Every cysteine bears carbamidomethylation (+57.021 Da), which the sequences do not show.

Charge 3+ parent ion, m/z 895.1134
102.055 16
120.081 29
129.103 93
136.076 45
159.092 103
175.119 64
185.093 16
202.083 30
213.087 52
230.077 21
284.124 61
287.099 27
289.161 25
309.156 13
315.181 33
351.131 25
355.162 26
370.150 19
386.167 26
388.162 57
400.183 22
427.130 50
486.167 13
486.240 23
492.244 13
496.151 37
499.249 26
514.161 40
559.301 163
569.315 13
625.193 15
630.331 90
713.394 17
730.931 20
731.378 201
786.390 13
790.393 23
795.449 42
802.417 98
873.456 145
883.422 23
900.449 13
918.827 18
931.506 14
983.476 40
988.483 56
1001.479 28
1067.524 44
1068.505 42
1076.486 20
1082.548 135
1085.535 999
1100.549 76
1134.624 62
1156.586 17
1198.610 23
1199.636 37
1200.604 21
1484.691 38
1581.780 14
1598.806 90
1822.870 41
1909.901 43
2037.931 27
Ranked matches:
1. NSWK(me)PCLTVVGDNLPDAATAGNVNR	very likely
Molecular formula: C114H183N35O38S | Precursor error: -0.0 ppm | Bonds covered: 16 of 24 | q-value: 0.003 | Protein match: Peptidase M20/M25/M40, putative (Tb06.28F21.350, Q581E8) | Position in protein: 305-329 | Observed mass: 2682.318 Da | Order taken from the database: N1-S2, K4-L7, G11-N13, G21-V23
Ions assigned:
y11+ 1085.535
y7+ 731.378
y5+ 559.301
y9+ 873.456
b9-H2O+ 1082.548
imm W 159.092
y8+ 802.417
y6+ 630.331
b14+ 1598.806
b9+ 1100.549
y1+ 175.119
int PDA 284.124
b3+ 388.162
y10+ 988.483
int PD 213.087
y11-H2O+ 1067.524
y11-NH3+ 1068.505
b8-H2O+ 983.476
y15+ 1484.691
b10+ 1199.636
b2+ 202.083
b8+ 1001.479
int GDN 287.099
int VGDN 386.167
int PDAA 355.162
y2+ 289.161
y12+ 1198.610
b7-NH3+ 883.422
y10-NH3++ 486.240
int GDNL 400.183
int DN 230.077
b3-H2O+ 370.150
int PD-CO 185.093
b14-NH3+ 1581.780
b8-H2O++ 492.244
b7+ 900.449

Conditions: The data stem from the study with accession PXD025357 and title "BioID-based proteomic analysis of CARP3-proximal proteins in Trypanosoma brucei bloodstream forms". The sample analysed here came from Trypanosoma brucei. Recorded for this sample: material: cells; time: bloodstream form. Enzyme: trypsin. The instrument used was Q Exactive. Peaks come from MaxQuant's processed lists, in which most multiply charged fragments are given as 1+.